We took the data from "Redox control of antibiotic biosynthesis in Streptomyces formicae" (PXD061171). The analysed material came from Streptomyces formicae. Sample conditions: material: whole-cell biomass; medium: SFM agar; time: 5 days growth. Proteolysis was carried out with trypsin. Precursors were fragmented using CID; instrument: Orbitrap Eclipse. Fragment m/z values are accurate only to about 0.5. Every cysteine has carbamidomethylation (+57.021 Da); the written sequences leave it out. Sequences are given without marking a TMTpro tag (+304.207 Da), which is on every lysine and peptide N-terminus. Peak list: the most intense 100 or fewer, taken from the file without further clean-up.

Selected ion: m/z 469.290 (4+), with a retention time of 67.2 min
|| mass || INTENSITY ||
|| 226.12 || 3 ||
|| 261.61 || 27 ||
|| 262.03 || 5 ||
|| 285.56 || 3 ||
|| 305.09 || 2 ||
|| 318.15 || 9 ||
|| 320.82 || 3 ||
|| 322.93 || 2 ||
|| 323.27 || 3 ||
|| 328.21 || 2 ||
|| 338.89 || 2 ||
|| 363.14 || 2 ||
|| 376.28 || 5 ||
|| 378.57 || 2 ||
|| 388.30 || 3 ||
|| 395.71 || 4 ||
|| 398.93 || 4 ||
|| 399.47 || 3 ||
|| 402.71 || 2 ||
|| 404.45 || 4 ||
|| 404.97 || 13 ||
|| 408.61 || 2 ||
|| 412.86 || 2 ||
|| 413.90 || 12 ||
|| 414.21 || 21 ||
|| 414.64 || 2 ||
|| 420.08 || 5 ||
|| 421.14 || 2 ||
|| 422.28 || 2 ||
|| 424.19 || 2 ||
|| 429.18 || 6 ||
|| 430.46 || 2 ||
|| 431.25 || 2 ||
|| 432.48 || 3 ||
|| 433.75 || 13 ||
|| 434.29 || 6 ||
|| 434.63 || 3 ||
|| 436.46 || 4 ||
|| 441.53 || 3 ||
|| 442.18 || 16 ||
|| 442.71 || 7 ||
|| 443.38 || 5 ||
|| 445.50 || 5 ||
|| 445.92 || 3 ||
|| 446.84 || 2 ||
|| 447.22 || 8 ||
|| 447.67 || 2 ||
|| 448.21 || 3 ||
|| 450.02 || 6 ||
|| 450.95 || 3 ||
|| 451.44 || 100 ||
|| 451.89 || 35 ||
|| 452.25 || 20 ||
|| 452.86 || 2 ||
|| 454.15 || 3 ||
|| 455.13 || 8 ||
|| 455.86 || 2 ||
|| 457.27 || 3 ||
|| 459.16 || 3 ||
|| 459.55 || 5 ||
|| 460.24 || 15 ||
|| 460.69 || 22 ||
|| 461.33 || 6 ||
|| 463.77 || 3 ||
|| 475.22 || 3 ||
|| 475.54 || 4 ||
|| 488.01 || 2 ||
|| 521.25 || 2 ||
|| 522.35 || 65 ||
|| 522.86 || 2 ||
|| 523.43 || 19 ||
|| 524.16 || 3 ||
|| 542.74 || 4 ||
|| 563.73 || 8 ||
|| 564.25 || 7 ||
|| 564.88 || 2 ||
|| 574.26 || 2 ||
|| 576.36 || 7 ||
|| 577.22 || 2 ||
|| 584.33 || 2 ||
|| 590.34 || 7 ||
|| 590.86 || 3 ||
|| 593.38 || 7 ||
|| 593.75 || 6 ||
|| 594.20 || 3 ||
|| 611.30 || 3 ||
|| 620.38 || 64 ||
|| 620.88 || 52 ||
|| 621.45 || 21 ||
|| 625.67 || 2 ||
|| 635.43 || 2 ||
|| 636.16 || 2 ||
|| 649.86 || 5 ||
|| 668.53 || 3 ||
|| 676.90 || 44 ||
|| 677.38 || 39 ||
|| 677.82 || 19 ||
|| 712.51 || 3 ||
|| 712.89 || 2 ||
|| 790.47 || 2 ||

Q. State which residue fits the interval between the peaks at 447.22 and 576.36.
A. That is a gap of 129.14, so it matches glutamate (E) (residue mass 129.04).

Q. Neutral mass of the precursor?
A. Neutral mass = 4 × (m/z − 1.00728) = 1873.131 Da.

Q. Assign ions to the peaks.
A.
451.44,y1 +K
522.35,y2 +A
261.61,y2^2+
635.43,y3 +I
318.15,y3^2+
433.75,y9^3+
376.28,b1 +A
447.22,b2 +A
576.36,b3 +E
790.47,b5 +LT
620.38,b9^2+
676.90,b10^2+ +I
577.22,b3 isotope

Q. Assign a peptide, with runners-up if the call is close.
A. AAELTAHQLIAK
Est. probability: 99%

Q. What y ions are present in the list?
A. y1, y2, y3 and y9.

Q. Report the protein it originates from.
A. Aldehyde dehydrogenase, PaaZ (KY5_4116c, A0A291QCD0), residues 2 to 13.

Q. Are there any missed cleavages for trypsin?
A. Zero missed sites.